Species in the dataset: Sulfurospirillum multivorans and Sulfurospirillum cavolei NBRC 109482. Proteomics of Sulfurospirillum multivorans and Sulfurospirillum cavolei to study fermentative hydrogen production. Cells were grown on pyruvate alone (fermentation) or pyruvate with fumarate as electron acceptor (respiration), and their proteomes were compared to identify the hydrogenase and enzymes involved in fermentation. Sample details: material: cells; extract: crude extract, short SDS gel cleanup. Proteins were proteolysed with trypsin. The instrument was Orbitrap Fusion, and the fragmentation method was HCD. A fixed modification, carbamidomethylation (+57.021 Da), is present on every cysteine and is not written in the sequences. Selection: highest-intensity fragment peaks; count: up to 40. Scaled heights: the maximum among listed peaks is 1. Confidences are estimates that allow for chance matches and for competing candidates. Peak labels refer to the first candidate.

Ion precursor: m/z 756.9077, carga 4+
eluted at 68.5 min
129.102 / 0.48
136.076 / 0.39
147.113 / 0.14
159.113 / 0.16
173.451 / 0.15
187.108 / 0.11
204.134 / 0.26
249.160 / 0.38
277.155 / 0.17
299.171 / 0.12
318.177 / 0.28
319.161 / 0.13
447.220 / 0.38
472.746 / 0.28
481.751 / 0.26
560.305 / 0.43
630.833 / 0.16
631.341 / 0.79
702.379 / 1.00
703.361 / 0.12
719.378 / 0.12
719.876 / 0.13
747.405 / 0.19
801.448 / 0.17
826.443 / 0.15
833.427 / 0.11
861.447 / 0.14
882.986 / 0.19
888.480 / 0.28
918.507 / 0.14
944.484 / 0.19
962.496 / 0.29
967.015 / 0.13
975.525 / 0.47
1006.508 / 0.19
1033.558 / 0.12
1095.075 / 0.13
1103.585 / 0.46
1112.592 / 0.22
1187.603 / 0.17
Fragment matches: [(147.113, "y1 +K"), (204.134, "y2 +G"), (318.177, "y3 +N"), (447.220, "y4 +E"), (560.305, "y5 +I"), (631.341, "y6 +A"), (702.379, "y7 +A"), (801.448, "y8 +V"), (888.480, "y9 +S"), (1187.603, "y13"), (719.378, "y15^2 +HL"), (826.443, "y17^2 +TL"), (882.986, "y18^2 +I"), (918.507, "y19^2 +A"), (975.525, "y20^2 +N"), (277.155, "b2 +YL"), (747.405, "b6"), (861.447, "b7 +N"), (962.496, "b8 +T"), (481.751, "b8^2"), (630.833, "b11^2 +LNA"), (1033.558, "b19^2"), (1112.592, "b21^2 +AS"), (129.102, "y1-H2O"), (187.108, "y2-NH3"), (967.015, "y20-NH3^2"), (944.484, "b8-H2O"), (472.746, "b8-H2O^2"), (1103.585, "b21-H2O^2"), (249.160, "a2"), (299.171, "LNA internal"), (136.076, "imm Y"), (719.876, "y15^2 13C")]
Possible sequences:
1) YLKQDVNTLNAITLHLGNGASVAAIENGK: confident
Mods: none
Formula: C132H218N38O43
Calculated mass: 3023.6040 Da
Error: -0.8 ppm
Bond coverage: 20 of 28
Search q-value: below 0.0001
Observed mass: 3023.602 Da